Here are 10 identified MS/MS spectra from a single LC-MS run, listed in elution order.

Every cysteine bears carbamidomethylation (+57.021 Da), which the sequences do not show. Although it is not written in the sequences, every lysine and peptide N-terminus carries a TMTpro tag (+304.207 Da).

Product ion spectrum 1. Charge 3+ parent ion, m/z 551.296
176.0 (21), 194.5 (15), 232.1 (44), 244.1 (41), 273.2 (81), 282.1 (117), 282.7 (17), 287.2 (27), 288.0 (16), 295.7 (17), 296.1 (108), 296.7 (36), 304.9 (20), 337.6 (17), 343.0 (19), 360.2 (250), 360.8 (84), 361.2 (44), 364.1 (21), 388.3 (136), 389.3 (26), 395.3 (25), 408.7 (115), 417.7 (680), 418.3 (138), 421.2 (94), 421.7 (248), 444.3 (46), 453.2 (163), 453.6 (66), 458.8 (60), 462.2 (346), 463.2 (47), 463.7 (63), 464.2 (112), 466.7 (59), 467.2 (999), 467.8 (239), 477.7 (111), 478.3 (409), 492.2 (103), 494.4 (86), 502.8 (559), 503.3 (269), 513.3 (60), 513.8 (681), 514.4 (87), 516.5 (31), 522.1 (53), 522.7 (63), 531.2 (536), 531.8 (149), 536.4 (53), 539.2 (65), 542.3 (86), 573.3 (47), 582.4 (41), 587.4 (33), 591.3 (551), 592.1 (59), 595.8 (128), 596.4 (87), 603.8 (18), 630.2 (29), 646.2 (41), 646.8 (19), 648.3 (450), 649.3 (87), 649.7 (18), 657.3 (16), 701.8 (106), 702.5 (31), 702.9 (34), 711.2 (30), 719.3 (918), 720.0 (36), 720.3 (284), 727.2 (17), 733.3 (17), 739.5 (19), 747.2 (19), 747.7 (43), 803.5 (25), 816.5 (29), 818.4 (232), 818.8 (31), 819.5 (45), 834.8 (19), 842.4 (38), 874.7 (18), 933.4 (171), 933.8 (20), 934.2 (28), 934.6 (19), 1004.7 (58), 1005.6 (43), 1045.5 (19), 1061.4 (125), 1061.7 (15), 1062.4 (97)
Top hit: ASAGAGVTDWASVR - 90%
Backbone bonds with an ion: 5 of 13; Source protein: PAS domain-containing protein (KY5_3563, A0A291QA57); Protein positions: 379-392; Stretches of unproven order: A1-S2, A3-G4, A5-G6, T8-A11, S12-R14
Peak identities:
  417.7 y7 2+
  933.4 y8
  467.2 y8 2+
  1061.4 y10
  531.2 y10 2+
  595.8 y12 2+
  591.3 b4
  296.1 b4 2+
  719.3 b6
  360.2 b6 2+
  818.4 b7
  646.2 b11 2+
  408.7 y7-H2O 2+
  573.3 b4-H2O

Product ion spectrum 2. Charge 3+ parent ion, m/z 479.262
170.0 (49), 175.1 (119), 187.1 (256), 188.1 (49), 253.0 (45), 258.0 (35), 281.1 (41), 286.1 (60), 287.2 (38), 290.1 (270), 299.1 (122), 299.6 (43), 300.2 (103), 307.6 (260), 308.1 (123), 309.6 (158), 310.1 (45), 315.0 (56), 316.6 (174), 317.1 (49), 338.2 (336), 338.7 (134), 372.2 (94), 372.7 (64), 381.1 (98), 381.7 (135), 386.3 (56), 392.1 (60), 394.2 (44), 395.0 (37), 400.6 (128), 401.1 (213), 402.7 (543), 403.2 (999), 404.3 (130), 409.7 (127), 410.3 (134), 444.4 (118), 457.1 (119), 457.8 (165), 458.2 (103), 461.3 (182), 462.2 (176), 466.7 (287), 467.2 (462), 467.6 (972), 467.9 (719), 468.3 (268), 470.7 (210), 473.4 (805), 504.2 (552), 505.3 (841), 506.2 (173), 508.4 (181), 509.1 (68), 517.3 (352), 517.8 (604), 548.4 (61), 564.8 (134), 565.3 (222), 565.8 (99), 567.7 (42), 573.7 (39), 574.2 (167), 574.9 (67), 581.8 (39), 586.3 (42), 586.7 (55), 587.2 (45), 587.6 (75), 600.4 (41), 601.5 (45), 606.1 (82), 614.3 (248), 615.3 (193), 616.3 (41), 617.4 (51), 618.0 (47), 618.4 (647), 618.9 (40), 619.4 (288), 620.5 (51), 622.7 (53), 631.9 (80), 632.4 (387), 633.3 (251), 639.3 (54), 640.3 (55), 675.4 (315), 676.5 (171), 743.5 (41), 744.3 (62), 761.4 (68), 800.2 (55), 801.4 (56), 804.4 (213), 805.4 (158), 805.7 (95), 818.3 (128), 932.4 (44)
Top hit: AELGEQTLDR - 99%
Backbone bonds with an ion: 8 of 9; Source protein: Desferrioxamine E biosynthesis protein DesD, Siderophore synthetase superfamily, group C, Siderophore synthetase component, ligase (KY5_2924, A0A291Q8I5); Protein positions: 207-216; Stretches of unproven order: A1-E2
Peak identities:
  175.1 y1
  290.1 y2
  403.2 y3
  504.2 y4
  632.4 y5
  316.6 y5 2+
  761.4 y6
  381.7 y6 2+
  818.3 y7
  409.7 y7 2+
  505.3 b2
  618.4 b3
  675.4 b4
  804.4 b5
  402.7 b5 2+
  932.4 b6
  467.2 b6 2+
  517.3 b7 2+
  801.4 y7-NH3
  600.4 b3-H2O
  508.4 b7-H2O 2+
  564.8 b8-H2O 2+
  473.4 precursor-H2O 3+
  404.3 y3 iso1
  506.2 b2 iso1
  676.5 b4 iso1

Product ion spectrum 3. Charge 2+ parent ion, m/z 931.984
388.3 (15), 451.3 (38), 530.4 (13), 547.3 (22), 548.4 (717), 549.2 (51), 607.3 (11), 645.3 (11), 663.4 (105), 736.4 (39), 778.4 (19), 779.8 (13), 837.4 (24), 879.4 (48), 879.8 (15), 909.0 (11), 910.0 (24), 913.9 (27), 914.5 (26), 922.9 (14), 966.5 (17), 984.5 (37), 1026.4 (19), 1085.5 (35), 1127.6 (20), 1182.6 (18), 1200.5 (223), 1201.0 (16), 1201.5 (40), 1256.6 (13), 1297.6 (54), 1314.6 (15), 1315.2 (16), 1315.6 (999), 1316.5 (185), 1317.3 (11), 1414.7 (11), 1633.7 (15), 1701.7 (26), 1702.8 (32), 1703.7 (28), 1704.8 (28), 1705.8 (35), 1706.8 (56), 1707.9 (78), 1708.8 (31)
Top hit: GSGTETFTDDPK - 99%
Backbone bonds with an ion: 8 of 11; Source protein: Xaa-Pro dipeptidyl-peptidase C-terminal domain-containing protein (KY5_7108, A0A291QKT7); Protein positions: 429-440; Stretches of unproven order: G1-T4
Peak identities:
  451.3 y1
  548.4 y2
  663.4 y3
  778.4 y4
  879.4 y5
  1127.6 y7
  607.3 b4
  736.4 b5
  837.4 b6
  984.5 b7
  1085.5 b8
  1200.5 b9
  1315.6 b10
  530.4 y2-H2O
  1297.6 b10-H2O
  549.2 y2 iso1
  1316.5 b10 iso1

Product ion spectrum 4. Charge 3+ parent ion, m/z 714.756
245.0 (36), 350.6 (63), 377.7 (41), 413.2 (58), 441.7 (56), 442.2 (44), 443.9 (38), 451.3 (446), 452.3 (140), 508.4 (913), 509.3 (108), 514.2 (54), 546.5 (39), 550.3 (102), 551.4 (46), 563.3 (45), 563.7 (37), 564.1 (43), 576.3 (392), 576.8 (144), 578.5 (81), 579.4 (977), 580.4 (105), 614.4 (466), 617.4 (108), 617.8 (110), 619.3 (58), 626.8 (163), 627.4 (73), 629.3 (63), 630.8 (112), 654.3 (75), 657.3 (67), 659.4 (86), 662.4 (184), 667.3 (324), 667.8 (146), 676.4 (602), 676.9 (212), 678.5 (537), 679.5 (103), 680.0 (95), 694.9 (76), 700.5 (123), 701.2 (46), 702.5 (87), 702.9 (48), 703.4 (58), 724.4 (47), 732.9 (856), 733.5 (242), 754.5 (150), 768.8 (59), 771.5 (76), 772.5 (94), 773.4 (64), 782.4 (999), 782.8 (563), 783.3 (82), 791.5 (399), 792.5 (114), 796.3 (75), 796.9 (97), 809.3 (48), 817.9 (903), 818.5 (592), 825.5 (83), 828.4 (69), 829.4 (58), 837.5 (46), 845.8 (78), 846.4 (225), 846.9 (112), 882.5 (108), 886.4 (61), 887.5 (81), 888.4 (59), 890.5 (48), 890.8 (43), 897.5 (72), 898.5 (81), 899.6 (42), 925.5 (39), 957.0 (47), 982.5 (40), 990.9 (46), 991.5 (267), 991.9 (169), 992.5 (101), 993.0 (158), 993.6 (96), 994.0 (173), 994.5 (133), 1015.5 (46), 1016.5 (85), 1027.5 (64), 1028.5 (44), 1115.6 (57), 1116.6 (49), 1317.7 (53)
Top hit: AAVAHAGPGDTVLVAGK - 99%
Backbone bonds with an ion: 12 of 16; Source protein: UDP-N-acetylmuramoyl-L-alanyl-D-glutamate--2,6-diaminopimelate ligase (murE, A0A291Q6H7); Protein positions: 459-475; Stretches of unproven order: A1-V3, P8-D10
Peak identities:
  451.3 y1
  508.4 y2
  579.4 y3
  678.5 y4
  791.5 y5
  991.5 y7
  630.8 y10 2+
  659.4 y11 2+
  694.9 y12 2+
  546.5 b3
  617.4 b4
  754.5 b5
  825.5 b6
  882.5 b7
  441.7 b7 2+
  576.3 b10 2+
  626.8 b11 2+
  676.4 b12 2+
  732.9 b13 2+
  782.4 b14 2+
  817.9 b15 2+
  846.4 b16 2+
  617.8 b11-H2O 2+
  667.3 b12-H2O 2+
  452.3 y1 iso1
  509.3 y2 iso1
  580.4 y3 iso1
  679.5 y4 iso1
  792.5 y5 iso1

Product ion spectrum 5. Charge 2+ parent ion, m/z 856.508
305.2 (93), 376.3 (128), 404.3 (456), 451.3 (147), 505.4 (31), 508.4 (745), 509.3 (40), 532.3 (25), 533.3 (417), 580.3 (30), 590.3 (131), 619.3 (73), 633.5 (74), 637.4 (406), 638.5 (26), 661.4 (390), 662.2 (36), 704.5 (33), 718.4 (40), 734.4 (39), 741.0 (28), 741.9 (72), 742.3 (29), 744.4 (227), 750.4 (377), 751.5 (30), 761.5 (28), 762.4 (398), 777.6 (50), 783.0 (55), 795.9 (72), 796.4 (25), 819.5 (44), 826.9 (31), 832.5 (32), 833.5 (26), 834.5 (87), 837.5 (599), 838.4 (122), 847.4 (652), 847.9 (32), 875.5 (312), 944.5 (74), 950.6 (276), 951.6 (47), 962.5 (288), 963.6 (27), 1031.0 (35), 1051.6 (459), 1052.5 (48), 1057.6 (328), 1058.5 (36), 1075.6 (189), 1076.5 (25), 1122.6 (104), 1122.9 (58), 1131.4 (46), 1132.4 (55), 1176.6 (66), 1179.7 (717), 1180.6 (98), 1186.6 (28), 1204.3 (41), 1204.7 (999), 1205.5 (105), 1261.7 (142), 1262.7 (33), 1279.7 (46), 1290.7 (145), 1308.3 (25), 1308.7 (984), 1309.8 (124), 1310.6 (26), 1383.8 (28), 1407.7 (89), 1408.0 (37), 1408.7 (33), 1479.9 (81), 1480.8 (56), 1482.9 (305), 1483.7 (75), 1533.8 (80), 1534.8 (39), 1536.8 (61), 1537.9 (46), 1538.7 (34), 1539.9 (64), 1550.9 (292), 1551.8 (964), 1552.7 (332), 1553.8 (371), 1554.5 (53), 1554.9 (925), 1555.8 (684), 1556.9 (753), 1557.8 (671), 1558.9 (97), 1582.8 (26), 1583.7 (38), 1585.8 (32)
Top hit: VEGATLSLEGK - 99%
Backbone bonds with an ion: 10 of 10; Source protein: Proteasome subunit beta (prcB, A0A291Q4S4); Protein positions: 99-109; Stretches of unproven order: none
Peak identities:
  451.3 y1
  508.4 y2
  637.4 y3
  750.4 y4
  837.5 y5
  950.6 y6
  1051.6 y7
  1122.6 y8
  1179.7 y9
  1308.7 y10
  404.3 b1
  533.3 b2
  590.3 b3
  661.4 b4
  762.4 b5
  875.5 b6
  962.5 b7
  1075.6 b8
  1204.7 b9
  1261.7 b10
  619.3 y3-H2O
  819.5 y5-H2O
  1290.7 y10-H2O
  744.4 b5-H2O
  944.5 b7-H2O
  1057.6 b8-H2O
  1186.6 b9-H2O
  376.3 a1
  505.4 a2
  734.4 a5
  1176.6 a9
  847.4 precursor-H2O 2+
  509.3 y2 iso1
  638.5 y3 iso1
  662.2 b4 iso1
  751.5 y4 iso1
  838.4 y5 iso1
  951.6 y6 iso1
  963.6 b7 iso1
  1052.5 y7 iso1
  1058.5 b8-H2O iso1
  1076.5 b8 iso1
  1180.6 y9 iso1
  1205.5 b9 iso1
  1262.7 b10 iso1
  1309.8 y10 iso1

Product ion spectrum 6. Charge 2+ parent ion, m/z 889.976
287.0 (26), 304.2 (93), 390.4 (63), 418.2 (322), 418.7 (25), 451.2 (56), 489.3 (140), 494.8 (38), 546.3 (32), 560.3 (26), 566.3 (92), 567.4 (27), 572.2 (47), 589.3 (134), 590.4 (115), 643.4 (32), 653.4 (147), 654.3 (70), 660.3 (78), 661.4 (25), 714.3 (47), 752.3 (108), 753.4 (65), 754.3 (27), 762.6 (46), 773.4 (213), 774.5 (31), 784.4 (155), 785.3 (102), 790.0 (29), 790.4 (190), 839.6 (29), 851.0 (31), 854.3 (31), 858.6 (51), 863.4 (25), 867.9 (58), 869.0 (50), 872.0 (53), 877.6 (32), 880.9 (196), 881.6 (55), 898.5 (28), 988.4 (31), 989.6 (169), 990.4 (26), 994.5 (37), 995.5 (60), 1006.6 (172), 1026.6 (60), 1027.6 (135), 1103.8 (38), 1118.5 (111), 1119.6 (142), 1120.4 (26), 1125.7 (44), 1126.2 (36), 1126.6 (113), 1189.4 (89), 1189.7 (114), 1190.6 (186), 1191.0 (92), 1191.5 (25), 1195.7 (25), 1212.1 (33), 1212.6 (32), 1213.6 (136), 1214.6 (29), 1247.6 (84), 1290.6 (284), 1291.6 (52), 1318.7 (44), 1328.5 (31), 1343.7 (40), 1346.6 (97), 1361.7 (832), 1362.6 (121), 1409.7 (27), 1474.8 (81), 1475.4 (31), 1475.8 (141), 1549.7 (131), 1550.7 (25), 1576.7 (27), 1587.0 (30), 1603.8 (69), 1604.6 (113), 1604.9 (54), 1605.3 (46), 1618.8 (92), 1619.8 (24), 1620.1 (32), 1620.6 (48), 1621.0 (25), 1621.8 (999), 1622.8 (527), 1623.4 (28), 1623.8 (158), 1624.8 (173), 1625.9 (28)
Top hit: IATAESELAGVEER - 99%
Backbone bonds with an ion: 11 of 13; Source protein: ATP-dependent Clp protease ATP-binding subunit ClpA (KY5_7762c, A0A291QLR8); Protein positions: 479-492; Stretches of unproven order: S6-E7, E13-R14
Peak identities:
  304.2 y2
  589.3 y5
  660.3 y6
  773.4 y7
  989.6 y9
  1118.5 y10
  1189.7 y11
  1290.6 y12
  1361.7 y13
  418.2 b1
  489.3 b2
  590.4 b3
  661.4 b4
  790.4 b5
  1006.6 b7
  1119.6 b8
  1190.6 b9
  1247.6 b10
  1346.6 b11
  1475.8 b12
  1343.7 y13-H2O
  643.4 b4-H2O
  988.4 b7-H2O
  390.4 a1
  1318.7 a11
  880.9 precursor-H2O 2+
  774.5 y7 iso1
  990.4 y9 iso1
  1120.4 b8 iso1
  1291.6 y12 iso1
  1362.6 y13 iso1

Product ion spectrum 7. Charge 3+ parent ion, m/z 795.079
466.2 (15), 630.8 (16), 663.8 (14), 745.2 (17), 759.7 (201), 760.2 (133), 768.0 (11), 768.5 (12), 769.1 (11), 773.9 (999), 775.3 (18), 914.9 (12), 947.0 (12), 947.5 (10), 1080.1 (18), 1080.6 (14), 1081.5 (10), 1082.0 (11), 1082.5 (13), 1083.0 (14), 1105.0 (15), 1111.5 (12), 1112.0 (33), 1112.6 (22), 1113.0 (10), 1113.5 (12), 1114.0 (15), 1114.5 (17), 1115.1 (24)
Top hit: ADEVQM[Oxidation]ELSERPLGVFSR - 90%
Backbone bonds with an ion: 0 of 17; Source protein: Putative heat shock protein (KY5_7554, A0A291QLZ7); Protein positions: 76-93; Stretches of unproven order: A1-R18
Peak identities:
  759.7 y13-H2O 2+

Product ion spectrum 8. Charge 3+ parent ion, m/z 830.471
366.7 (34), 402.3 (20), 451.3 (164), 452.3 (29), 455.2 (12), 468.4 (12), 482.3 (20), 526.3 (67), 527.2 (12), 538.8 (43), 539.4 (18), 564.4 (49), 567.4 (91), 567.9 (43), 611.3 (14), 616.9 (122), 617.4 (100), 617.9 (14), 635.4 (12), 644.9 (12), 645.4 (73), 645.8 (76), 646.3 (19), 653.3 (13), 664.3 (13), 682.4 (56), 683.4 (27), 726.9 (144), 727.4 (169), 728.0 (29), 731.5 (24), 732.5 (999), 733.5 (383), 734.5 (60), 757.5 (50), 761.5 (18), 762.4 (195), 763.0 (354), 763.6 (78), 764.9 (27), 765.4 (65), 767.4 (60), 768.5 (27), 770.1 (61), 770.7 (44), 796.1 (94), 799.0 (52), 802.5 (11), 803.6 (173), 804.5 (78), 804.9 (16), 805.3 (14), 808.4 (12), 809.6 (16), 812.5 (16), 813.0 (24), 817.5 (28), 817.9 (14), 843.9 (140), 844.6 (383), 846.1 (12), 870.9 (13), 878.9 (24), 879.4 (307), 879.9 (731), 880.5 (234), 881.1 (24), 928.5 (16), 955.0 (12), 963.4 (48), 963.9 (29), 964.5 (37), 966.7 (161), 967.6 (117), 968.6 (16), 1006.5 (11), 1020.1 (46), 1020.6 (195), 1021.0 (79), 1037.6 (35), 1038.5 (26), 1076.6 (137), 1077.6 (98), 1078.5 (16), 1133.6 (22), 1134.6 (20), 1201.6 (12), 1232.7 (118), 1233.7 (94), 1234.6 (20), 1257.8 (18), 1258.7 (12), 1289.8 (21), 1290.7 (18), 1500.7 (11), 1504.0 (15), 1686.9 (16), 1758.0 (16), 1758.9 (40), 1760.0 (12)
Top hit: QGYNPVIGVGYAYAPAIK - 99%
Backbone bonds with an ion: 11 of 17; Source protein: Nucleoside ABC transporter, periplasmic nucleoside-binding protein (KY5_5018, A0A291QET9); Protein positions: 99-116; Stretches of unproven order: Q1-N4, P5-I7, P15-A16
Peak identities:
  451.3 y1
  564.4 y2
  732.5 y4
  366.7 y4 2+
  803.6 y5
  402.3 y5 2+
  966.7 y6
  1037.6 y7
  767.4 b4
  1076.6 b7
  1133.6 b8
  567.4 b8 2+
  1232.7 b9
  616.9 b9 2+
  1289.8 b10
  645.4 b10 2+
  726.9 b11 2+
  762.4 b12 2+
  1686.9 b13
  843.9 b13 2+
  1758.0 b14
  879.9 b14 2+
  452.3 y1 iso1
  733.5 y4 iso1
  768.5 b4 iso1
  804.5 y5 iso1
  967.6 y6 iso1
  1038.5 y7 iso1
  1077.6 b7 iso1
  1134.6 b8 iso1
  1233.7 b9 iso1
  1290.7 b10 iso1

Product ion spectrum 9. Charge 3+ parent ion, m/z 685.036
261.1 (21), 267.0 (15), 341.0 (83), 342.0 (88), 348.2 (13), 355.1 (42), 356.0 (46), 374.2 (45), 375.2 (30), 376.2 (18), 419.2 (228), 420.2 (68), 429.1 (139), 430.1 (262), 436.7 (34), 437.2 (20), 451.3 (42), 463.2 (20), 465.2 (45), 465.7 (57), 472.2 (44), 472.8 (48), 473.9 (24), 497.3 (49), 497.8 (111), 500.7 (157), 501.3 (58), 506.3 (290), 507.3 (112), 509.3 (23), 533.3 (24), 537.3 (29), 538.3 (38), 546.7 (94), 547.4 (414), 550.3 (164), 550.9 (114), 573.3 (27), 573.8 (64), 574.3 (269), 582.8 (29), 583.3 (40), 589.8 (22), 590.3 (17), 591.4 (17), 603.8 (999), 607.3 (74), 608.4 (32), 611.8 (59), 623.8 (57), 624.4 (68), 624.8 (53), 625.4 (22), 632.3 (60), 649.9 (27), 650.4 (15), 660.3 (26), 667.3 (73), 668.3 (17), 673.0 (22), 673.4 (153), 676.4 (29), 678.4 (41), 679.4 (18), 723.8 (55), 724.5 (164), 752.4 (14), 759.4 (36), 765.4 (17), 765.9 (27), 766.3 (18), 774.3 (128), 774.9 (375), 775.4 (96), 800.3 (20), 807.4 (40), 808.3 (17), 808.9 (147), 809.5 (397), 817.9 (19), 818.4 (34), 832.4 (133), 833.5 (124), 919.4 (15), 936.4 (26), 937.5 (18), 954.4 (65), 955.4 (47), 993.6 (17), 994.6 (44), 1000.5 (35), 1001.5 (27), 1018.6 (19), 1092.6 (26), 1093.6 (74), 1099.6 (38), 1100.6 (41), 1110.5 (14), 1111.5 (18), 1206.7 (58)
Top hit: DLPELAGVFEATSPFR - 99%
Backbone bonds with an ion: 10 of 15; Source protein: Novel STAND NTPase 1 domain-containing protein (KY5_6430, A0A291QIR0); Protein positions: 218-233; Stretches of unproven order: D1-L2, P3-E4, L5-A6, P14-R16
Peak identities:
  419.2 y3
  506.3 y4
  607.3 y5
  678.4 y6
  807.4 y7
  954.4 y8
  1110.5 y10
  533.3 b2
  759.4 b4
  1000.5 b7
  1099.6 b8
  550.3 b8 2+
  774.9 b12 2+
  660.3 y6-H2O
  546.7 y10-H2O 2+
  507.3 y4 iso1
  608.4 y5 iso1
  679.4 y6 iso1
  808.3 y7 iso1
  955.4 y8 iso1
  1001.5 b7 iso1

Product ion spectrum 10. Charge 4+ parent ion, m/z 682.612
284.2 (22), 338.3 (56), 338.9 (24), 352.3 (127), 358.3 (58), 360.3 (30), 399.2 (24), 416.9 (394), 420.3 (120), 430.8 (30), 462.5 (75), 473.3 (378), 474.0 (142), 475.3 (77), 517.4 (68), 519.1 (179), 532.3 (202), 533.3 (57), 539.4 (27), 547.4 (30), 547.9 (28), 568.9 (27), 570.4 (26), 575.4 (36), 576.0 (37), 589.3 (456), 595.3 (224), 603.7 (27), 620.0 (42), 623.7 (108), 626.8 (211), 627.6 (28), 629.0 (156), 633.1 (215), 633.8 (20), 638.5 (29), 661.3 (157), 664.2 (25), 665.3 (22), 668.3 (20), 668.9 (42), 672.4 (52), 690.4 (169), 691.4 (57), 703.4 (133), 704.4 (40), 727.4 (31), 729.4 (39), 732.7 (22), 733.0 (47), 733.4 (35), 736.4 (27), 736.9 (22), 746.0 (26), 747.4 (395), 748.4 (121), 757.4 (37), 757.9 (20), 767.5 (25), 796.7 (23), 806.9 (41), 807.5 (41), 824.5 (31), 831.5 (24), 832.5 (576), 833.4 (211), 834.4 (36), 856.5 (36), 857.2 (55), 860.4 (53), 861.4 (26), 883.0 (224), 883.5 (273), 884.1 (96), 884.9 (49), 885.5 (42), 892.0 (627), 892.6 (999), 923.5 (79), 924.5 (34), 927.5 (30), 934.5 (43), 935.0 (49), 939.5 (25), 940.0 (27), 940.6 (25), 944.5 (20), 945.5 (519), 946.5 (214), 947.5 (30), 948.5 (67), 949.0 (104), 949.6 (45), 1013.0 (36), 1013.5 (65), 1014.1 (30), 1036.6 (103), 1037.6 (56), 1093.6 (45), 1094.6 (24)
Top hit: DPWELPDVSGLVVGVLGGTGDQGR - 99%
Backbone bonds with an ion: 12 of 23; Source protein: NADPH-dependent F420 reductase (KY5_2261c, A0A291Q6D1); Protein positions: 22-45; Stretches of unproven order: P6-V8, S9-V15, G18-T19, Q22-R24
Peak identities:
  360.3 y3
  475.3 y4
  532.3 y5
  690.4 y7
  747.4 y8
  860.4 y9
  892.0 y19 2+
  949.0 y20 2+
  420.3 b1
  517.4 b2
  703.4 b3
  352.3 b3 2+
  832.5 b4
  416.9 b4 2+
  945.5 b5
  473.3 b5 2+
  629.0 b8 2+
  729.4 y8-H2O
  883.0 y19-H2O 2+
  927.5 b5-H2O
  533.3 y5 iso1
  691.4 y7 iso1
  704.4 b3 iso1
  748.4 y8 iso1
  833.4 b4 iso1
  861.4 y9 iso1
  946.5 b5 iso1

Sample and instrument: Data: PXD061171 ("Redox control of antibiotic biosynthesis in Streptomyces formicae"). Species of origin: Streptomyces formicae. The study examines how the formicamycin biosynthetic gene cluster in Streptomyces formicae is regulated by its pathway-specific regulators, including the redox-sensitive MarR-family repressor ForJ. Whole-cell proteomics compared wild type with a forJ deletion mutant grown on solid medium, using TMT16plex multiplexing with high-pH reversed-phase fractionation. Conditions of this sample: material: whole-cell biomass; medium: SFM agar; time: 5 days growth. enzyme=trypsin. MS instrument: Orbitrap Eclipse | fragmentation: CID. Fragment m/z values are accurate only to about 0.5.